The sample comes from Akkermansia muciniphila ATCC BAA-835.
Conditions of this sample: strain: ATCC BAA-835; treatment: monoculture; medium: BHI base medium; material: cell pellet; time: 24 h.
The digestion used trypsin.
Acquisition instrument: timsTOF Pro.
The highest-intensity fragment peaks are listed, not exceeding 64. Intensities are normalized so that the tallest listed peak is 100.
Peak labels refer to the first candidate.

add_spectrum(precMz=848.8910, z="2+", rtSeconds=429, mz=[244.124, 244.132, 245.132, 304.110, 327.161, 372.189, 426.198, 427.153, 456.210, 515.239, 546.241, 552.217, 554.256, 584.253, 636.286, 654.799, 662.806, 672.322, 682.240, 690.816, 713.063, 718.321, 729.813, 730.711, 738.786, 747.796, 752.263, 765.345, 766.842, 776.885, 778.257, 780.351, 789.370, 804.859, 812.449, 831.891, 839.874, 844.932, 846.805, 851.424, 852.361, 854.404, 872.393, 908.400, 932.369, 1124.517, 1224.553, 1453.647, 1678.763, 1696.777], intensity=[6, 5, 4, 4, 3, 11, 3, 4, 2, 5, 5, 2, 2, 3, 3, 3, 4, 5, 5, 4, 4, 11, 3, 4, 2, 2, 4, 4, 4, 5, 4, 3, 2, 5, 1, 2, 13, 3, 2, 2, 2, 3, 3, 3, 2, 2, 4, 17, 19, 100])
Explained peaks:
244.132: y(2)
372.189: y(3)
789.370: y(8)
780.351: b(7)
908.400: b(8)
1224.553: b(12)
1453.647: b(14)
456.210: y(4)-17
654.799: b(13)-17^2
718.321: b(14)-18^2
766.842: b(15)-18^2
839.874: precursor-18^2
1696.777: precursor
Leading candidate: EVSHEPTQSGATTQPQ [70%] / anything else [30%]
Observed mass: 1695.767 Da